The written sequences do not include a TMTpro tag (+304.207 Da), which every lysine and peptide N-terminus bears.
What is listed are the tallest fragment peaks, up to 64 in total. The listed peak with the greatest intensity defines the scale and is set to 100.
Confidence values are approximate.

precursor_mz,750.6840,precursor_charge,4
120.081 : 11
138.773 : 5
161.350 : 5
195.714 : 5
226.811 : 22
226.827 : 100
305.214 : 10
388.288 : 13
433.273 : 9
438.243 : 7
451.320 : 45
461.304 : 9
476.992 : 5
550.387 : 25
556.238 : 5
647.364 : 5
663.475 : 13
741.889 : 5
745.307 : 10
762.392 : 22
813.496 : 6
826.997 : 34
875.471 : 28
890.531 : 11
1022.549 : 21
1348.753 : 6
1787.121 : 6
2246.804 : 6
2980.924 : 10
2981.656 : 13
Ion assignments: 451.320 y(1); 550.387 y(2); 663.475 y(3); 890.531 y(11)++; 433.273 b(1); 647.364 b(3); 762.392 b(4); 875.471 b(5); 1022.549 b(6); 826.997 b(9)++; 556.238 int PSGDAQ; 120.081 immonium F; 305.214 cleaved tag
Top hit: QVDDIFVVKPSGDAQELVK 99%
Intensity explained: 51%
Bond coverage: 10 of 18
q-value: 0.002
Protein match: Protein-P-II uridylyltransferase (glnD, Q6MLQ2)
Position in protein: 743-761
Organism: Bdellovibrio bacteriovorus

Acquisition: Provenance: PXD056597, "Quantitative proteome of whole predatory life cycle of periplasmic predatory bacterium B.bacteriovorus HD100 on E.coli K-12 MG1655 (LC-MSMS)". Source organism: Bdellovibrio bacteriovorus HD100. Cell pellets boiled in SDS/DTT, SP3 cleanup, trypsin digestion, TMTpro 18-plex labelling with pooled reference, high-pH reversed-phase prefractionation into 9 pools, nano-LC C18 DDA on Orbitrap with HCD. Experimental condition: strain: HD100 and K-12 MG1655; material: cell pellet; genotype: wild type; medium: Ca/HEPES buffer. Digestion protease: trypsin. The instrument was Orbitrap Fusion Lumos.